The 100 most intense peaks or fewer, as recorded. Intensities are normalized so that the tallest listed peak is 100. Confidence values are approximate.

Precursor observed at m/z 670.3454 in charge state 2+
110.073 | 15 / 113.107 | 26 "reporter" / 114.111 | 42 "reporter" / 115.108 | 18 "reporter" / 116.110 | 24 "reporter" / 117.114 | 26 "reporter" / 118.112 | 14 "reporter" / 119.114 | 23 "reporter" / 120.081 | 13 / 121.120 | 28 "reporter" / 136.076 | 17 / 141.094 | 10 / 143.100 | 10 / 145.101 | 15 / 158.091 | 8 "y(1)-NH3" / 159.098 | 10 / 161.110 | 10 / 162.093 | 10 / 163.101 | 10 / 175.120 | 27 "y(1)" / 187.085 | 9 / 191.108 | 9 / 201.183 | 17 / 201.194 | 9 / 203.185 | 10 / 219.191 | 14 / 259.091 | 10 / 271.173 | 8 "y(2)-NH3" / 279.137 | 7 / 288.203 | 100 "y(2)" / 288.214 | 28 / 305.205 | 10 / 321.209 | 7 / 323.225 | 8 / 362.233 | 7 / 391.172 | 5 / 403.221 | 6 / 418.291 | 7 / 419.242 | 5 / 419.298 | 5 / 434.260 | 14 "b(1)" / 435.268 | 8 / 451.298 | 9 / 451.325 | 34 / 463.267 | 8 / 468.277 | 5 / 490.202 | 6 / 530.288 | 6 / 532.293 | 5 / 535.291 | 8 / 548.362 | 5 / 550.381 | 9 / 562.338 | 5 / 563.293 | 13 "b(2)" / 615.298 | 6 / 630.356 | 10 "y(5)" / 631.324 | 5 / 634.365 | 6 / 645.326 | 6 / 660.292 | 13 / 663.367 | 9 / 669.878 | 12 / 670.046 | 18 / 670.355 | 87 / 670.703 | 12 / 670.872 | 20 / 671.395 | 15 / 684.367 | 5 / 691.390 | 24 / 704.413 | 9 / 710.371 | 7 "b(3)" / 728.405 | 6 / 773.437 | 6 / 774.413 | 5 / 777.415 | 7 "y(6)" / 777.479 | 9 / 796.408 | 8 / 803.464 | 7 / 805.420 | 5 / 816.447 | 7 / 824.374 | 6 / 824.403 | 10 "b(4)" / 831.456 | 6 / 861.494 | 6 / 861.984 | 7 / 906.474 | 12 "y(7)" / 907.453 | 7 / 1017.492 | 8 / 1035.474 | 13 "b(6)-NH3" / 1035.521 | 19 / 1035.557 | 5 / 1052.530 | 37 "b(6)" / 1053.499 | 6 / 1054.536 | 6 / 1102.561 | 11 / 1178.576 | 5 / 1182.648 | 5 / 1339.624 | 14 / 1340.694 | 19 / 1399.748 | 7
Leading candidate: (itraq8)-EEFNIDLR [0.99]
Mods: an iTRAQ 8-plex tag on the N-terminus | Molecular formula: C52[13C]7H94N15[15N]O19 | Calculated mass: 1338.7086 Da | Mass error: -24.2 ppm | Intensity explained: 36% | Bond coverage: 6 of 7 | Observed mass: 1338.676 Da | Order taken from the database: I5-D6

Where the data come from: Species of origin: Arachis hypogaea. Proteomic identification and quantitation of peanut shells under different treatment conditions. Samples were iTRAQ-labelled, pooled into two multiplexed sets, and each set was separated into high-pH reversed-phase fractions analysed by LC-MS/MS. Sample details: run type: fraction series; material: shell; extract: high-pH reversed-phase peptide fraction; itraq channels: mixed treatment conditions. The digest was prepared with trypsin. Acquisition instrument: TripleTOF 5600.